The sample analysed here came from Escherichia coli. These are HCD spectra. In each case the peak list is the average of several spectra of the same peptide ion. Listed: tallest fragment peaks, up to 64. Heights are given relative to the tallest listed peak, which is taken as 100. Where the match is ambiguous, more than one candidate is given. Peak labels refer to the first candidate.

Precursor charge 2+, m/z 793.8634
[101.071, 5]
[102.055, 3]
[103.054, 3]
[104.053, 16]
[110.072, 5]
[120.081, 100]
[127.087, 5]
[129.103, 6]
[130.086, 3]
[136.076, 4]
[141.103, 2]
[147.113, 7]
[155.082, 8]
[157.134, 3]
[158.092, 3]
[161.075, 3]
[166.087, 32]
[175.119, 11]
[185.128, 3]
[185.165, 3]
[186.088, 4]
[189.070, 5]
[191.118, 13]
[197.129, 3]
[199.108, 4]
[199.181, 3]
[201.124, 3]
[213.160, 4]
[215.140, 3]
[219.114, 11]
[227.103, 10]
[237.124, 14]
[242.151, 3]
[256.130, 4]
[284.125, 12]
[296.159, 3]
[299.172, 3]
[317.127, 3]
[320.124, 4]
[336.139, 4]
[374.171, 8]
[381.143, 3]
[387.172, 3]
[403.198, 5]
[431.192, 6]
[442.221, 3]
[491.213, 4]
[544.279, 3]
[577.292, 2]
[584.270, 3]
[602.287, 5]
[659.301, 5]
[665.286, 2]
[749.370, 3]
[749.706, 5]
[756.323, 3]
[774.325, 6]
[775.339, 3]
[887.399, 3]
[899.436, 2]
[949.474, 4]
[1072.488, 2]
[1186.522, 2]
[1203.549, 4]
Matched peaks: y1 at 166.087 | y2 at 237.124 | b2 at 155.082 | b3 at 284.125 | b4 at 431.192 | b5 at 544.279 | b6 at 659.301 | b7 at 774.325 | b10 at 1072.488 | b11 at 1203.549 | y2-18 at 219.114 | b7-18 at 756.323 | b11-17 at 1186.522 | a2 at 127.087 | a3 at 256.130 | a4 at 403.198 | internal QG-28 at 158.092 | internal GM-28 at 161.075 | internal QG at 186.088 | internal GM at 189.070 | internal PE-28 at 199.108 | internal PE at 227.103 | internal LQ at 242.151 | internal LQG at 299.172 | internal QGM at 317.127 | internal GMF at 336.139 | internal PEF at 374.171 | internal FLDD at 491.213 | internal PEFLD at 602.287 | imm. Q at 101.071 | imm. E at 102.055 | imm. M at 104.053 | imm. F at 120.081 | b7 iso1 at 775.339
Putative peptide: GPEFLDDLQGMFAF
Confidence: 99%
Other possibilities: -
Elemental formula: C74H103N15O22S | Explained intensity: 72% | Bond coverage: 10 of 13